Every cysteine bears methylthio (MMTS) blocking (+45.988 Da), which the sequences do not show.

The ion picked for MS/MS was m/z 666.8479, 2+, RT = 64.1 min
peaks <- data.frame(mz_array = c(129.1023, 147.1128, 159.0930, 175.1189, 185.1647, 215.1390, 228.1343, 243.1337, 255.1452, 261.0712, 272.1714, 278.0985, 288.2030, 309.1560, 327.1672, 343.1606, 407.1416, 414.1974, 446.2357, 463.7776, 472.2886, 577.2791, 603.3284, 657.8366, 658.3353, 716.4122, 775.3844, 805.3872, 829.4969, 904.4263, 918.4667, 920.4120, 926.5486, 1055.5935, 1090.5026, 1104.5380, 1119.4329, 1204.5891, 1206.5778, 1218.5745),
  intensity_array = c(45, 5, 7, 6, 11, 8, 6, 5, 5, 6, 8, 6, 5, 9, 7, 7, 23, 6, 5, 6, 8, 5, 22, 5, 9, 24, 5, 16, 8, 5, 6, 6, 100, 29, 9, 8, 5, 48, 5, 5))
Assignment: KCEPIIMTVPR
Confidence: 99%
Not ruled out: none in contention
Calculated monoisotopic mass: 1331.6764 Da; Mass error: +3.7 ppm; Explained intensity: 61%; Backbone bonds with an ion: 9 of 10; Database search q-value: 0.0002; Organism: Rattus norvegicus; Stretches of unproven order: T8-V9
Peak labels:
- y_1, 175.12
- y_2-NH3, 255.15
- b_2-NH3, 261.07
- y_2, 272.17
- b_2, 278.10
- b_3, 407.14
- y_8++, 463.78
- y_4, 472.29
- y_5, 603.33
- p-H2O++, 657.84
- p-NH3++, 658.34
- y_6, 716.41
- y_7, 829.50
- y_8, 926.55
- y_9, 1055.59
- y_10, 1204.59
Likely also present: INDAIDLMNQGK, charge 2, m/z 666.34; its peaks: y_1 147.11, b_2 228.13, b_3 343.16, b_4 414.20, y_4 446.24, y_5 577.28, y_7 805.39, y_8 918.47, y_10 1104.54, y_11 1218.57

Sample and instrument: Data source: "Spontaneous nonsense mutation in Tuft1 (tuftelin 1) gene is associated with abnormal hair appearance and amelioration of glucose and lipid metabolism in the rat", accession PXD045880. Source species: Rattus norvegicus. The sample: strain: BXH6 recombinant inbred; material: liver; genotype: Tuft1 nonsense mutant. The sample was digested using trypsin. Instrument used: Orbitrap Exploris 480. Fragmentation used: HCD.